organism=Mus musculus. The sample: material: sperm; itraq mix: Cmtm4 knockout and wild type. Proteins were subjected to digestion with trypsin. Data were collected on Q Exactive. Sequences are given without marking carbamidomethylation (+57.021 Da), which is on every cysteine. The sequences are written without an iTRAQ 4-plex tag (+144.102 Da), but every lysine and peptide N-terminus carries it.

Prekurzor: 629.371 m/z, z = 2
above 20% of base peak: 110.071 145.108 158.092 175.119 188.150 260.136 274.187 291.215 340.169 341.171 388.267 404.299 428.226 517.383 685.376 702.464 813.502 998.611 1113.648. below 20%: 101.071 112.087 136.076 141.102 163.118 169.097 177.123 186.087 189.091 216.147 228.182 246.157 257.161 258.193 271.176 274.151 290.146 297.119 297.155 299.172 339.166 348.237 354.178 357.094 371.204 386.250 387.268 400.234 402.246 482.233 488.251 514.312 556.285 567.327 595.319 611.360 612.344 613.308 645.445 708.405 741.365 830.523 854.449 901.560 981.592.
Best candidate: DPAQGQLLK
Estimated confidence: 0.99
Competing matches: n/a
PTMs: only the fixed ones; Calculated monoisotopic mass: 1256.7332 Da; Cleavages seen: 8 of 8; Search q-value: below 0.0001; Organism: Mus musculus; Observed mass: 1256.727 Da; Order not fixed by the main ion series: none
Identified fragments: 101.071 [imm Q], 141.102 [PA-CO internal], 145.108 [whole tag], 158.092 [QG-CO internal], 169.097 [PA internal], 186.087 [QG internal], 260.136 [b1], 274.187 [y1-NH3], 291.215 [y1], 297.155 [PAQ internal], 299.172 [GQL internal], 354.178 [PAQG internal], 387.268 [y2-NH3], 400.234 [a3], 404.299 [y2], 428.226 [b3], 482.233 [PAQGQ internal], 517.383 [y3], 556.285 [b4], 595.319 [PAQGQL internal], 613.308 [b5], 645.445 [y4], 702.464 [y5], 741.365 [b6], 813.502 [y6-NH3], 830.523 [y6], 854.449 [b7], 901.560 [y7], 981.592 [y8-NH3], 998.611 [y8]